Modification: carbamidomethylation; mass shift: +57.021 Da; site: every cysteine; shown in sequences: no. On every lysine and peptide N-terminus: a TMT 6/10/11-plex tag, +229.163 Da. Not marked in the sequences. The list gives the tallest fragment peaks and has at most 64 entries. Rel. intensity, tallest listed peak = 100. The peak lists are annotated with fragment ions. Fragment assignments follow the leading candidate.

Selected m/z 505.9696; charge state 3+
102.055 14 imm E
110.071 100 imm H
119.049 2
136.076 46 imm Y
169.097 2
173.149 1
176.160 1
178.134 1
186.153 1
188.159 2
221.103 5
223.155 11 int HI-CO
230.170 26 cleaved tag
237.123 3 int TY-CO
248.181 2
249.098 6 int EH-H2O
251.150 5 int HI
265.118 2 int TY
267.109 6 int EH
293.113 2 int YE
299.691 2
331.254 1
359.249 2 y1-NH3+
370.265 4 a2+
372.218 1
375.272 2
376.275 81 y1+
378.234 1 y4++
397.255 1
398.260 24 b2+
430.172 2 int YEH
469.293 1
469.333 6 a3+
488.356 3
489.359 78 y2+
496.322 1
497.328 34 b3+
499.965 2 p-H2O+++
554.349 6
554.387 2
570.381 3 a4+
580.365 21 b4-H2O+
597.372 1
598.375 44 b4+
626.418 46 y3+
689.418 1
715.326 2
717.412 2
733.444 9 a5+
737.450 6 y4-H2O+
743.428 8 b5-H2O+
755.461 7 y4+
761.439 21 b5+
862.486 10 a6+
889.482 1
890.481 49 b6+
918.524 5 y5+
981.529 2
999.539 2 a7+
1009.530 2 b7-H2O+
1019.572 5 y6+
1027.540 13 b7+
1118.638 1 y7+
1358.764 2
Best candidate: PAVTYEHIK, probability 99%
Calculated monoisotopic mass: 1514.8863 Da
Matched intensity: 94%
Cleavages seen: 7 of 8
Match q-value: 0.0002
Neutral mass: 1514.887 Da
Residues whose order the peaks leave open: P1-A2

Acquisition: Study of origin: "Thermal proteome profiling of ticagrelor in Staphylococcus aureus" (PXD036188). Sample organism: Staphylococcus aureus. The sample: tmt mix: ticagrelor doses and temperatures (2D thermal proteome profiling). The enzyme used for digestion was trypsin. Data acquired on Q Exactive.